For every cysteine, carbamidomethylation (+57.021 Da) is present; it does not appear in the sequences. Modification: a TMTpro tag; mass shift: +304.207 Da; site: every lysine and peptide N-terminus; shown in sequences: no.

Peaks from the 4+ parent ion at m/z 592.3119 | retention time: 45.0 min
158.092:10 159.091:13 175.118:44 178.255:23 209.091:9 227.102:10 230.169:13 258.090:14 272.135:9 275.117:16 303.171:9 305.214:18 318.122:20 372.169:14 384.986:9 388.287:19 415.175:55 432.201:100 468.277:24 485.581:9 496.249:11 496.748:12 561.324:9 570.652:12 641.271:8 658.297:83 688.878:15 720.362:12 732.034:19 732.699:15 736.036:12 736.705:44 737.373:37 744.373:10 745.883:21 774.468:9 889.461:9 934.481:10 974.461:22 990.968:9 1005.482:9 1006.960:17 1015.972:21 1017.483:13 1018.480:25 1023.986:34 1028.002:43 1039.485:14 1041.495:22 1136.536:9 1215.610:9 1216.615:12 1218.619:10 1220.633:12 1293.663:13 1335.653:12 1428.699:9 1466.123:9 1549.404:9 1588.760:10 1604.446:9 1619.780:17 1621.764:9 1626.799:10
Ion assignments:
mz,ion
175.118,y1
432.201,y3
658.297,y5
745.883,y9^2
468.277,b1
303.171,b2^2
720.362,b3
496.249,b5^2
158.092,y1-NH3
318.122,y2-NH3
415.175,y3-NH3
641.271,y5-NH3
737.373,y9-NH3^2
974.461,b5-NH3
159.091,immonium W
305.214,whole tag
496.748,b5^2 M+1
Peptide call: YHDRDVWKPEPCR
Assignment confidence: 0.99
Alternative assignments: none
PTMs: only the fixed ones
Calculated monoisotopic mass: 2365.2247 Da
Mass error: -2.6 ppm
Matched intensity: 43%
Source protein: Collagen alpha-1(I) chain (COL1A1, P02452)
Observed mass: 2365.218 Da
Residues the ladder does not order: V6-K8, P9-E10, P11-C12

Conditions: The sample was prepared from Homo sapiens. The peptides come from proteins digested with trypsin.